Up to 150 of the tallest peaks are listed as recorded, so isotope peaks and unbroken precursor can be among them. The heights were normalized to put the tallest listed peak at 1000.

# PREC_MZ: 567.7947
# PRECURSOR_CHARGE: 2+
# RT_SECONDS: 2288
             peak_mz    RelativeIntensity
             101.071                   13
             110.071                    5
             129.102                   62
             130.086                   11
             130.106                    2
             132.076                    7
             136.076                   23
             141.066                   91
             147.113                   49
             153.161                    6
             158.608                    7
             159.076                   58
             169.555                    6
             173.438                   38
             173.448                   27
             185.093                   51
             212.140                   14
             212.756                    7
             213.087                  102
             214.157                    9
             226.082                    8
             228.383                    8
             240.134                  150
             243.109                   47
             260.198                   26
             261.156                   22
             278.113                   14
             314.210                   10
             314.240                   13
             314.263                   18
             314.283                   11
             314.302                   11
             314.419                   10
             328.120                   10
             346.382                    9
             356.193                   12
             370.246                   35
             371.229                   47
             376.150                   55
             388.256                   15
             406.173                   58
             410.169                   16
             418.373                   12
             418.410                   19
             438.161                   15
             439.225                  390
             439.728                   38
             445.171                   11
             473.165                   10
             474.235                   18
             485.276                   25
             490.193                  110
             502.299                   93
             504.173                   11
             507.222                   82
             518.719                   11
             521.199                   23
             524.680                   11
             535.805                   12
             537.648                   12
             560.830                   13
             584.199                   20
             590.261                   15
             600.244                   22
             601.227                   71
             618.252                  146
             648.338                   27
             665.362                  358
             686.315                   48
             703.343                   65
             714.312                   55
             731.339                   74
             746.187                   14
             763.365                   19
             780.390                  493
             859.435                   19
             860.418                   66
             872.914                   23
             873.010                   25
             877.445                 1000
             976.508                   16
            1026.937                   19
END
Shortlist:
1) GTVPDYNQLK (confidence 0.99)
Calculated mass: 1133.5717 Da | Error: +2.8 ppm | Matched intensity: 81% | Cleavages seen: 8 of 9 | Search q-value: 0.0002 | From protein: Host cell factor 1 (HCFC1, P51610) | Residues: 1843-1852 | Measured neutral mass: 1133.575 Da
Ions assigned:
| m/z | ion |
|---|---|
| 101.071 | immonium Q |
| 129.102 | y1-H2O |
| 130.086 | y1-NH3 |
| 130.106 | y1-H2O iso1 |
| 136.076 | immonium Y |
| 141.066 | b2-H2O |
| 147.113 | y1 |
| 159.076 | b2 |
| 185.093 | int PD-CO |
| 213.087 | int PD |
| 240.134 | b3-H2O |
| 243.109 | int NQ |
| 260.198 | y2 |
| 278.113 | int YN |
| 356.193 | int NQL |
| 370.246 | y3-H2O |
| 371.229 | y3-NH3 |
| 376.150 | int PDY |
| 388.256 | y3 |
| 406.173 | int YNQ |
| 439.225 | y7++ |
| 439.728 | y7++ iso1 |
| 485.276 | y4-NH3 |
| 490.193 | int PDYN |
| 502.299 | y4 |
| 521.199 | int DYNQ |
| 618.252 | int PDYNQ |
| 648.338 | y5-NH3 |
| 665.362 | y5 |
| 731.339 | int PDYNQL |
| 763.365 | y6-NH3 |
| 780.390 | y6 |
| 859.435 | y7-H2O |
| 860.418 | y7-NH3 |
| 877.445 | y7 |
| 976.508 | y8 |

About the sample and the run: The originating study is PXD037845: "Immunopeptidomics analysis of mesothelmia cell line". Species sampled: Homo sapiens. No protease was used to prepare these peptides. The peptides were measured on Orbitrap Fusion.